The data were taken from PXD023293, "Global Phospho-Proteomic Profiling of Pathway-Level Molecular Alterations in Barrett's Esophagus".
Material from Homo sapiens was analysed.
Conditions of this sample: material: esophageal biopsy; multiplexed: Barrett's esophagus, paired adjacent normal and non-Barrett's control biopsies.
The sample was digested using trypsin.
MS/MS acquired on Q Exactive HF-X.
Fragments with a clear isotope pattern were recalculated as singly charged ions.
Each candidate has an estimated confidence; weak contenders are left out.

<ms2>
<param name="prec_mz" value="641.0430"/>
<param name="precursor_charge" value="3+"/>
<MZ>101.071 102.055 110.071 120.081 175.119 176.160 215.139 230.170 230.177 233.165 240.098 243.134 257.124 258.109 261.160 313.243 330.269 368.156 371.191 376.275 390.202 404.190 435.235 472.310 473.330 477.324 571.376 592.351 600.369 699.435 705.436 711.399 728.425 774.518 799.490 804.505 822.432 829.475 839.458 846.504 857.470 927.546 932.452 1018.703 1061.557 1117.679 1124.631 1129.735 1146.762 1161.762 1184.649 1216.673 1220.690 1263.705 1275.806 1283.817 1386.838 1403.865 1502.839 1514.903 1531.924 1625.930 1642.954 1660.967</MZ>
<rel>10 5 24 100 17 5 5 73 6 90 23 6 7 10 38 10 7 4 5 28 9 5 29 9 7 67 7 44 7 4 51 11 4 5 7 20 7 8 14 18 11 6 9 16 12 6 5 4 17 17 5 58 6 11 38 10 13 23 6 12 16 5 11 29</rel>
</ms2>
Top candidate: FLEQQNK(+229.16)VLDTK(+229.16) (prob. 99%)
Matched intensity: 68%; Cleavages seen: 10 of 11; Neutral mass: 1920.107 Da
Assignments: 120.081 immonium F, 233.165 a2, 230.170 tag ion, 477.324 y2, 705.436 y4, 592.351 y3, 261.160 b2, 1275.806 y7, 1660.967 y10, 376.275 y1, 240.098 EQ-H2O internal, 1403.865 y8, 804.505 y5, 1161.762 y6, 1531.924 y9, 1386.838 y8-NH3, 1514.903 y9-NH3, 1642.954 y10-H2O, 101.071 immonium Q, 258.109 EQ internal, 390.202 b3, 472.310 NK(+229.16) internal, 571.376 NK(+229.16)V internal, 600.369 QNK(+229.16) internal, 257.124 QQ internal, 243.134 LE internal, 215.139 LE-CO internal, 102.055 immonium E, 371.191 LEQ internal, 728.425 QQNK(+229.16) internal, 699.435 QNK(+229.16)V internal